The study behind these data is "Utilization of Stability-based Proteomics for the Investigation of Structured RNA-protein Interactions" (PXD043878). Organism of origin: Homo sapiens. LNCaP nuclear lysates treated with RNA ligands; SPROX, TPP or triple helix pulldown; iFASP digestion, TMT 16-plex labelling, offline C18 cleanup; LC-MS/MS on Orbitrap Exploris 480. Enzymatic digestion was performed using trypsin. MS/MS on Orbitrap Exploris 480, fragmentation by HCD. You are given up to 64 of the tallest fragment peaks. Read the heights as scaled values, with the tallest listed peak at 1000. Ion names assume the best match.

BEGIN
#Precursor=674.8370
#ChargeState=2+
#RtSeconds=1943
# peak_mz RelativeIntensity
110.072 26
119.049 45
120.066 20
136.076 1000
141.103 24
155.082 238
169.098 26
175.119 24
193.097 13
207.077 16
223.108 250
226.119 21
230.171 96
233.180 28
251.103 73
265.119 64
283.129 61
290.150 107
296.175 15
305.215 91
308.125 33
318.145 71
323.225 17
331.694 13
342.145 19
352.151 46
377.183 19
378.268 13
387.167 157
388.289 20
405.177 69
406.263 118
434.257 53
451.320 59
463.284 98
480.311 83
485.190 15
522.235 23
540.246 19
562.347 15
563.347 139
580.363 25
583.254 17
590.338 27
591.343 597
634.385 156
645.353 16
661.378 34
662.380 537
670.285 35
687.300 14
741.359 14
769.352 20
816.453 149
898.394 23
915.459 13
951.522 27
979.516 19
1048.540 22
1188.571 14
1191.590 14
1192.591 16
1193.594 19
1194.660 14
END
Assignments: 120.066 (y1 +T), 283.129 (y2 +Y), 687.300 (y6), 406.263 (b1 +[+304.2071]-T), 463.284 (b2 +G), 591.343 (b3 +Q), 662.380 (b4 +A), 816.453 (b6 +PG), 979.516 (b7 +Y), 265.119 (y2-18), 352.151 (y3-18), 645.353 (b4-17), 1048.540 (b8-18), 378.268 (a1), 563.347 (a3), 634.385 (a4), 951.522 (a7), 141.103 (int. AP-28), 155.082 (int. PG), 169.098 (int. AP), 223.108 (int. YS-28), 226.119 (int. APG), 251.103 (int. YS), 308.125 (int. GYS), 318.145 (int. PGY), 405.177 (int. PGYS), 136.076 (Imm-Y), 305.215 (intact tag)
Candidate: [+304.2071]-TGQAPGYSYT
Match confidence: 99%
Chemical formula: C54[13C]7H90N12[15N]2O20 | Theoretical neutral mass: 1347.6631 Da | Precursor mass error: -2.7 ppm | Matched intensity: 77% | Taxon: Homo sapiens | Specificity: one end was not made by the enzyme | Stretches of unproven order: P5-G6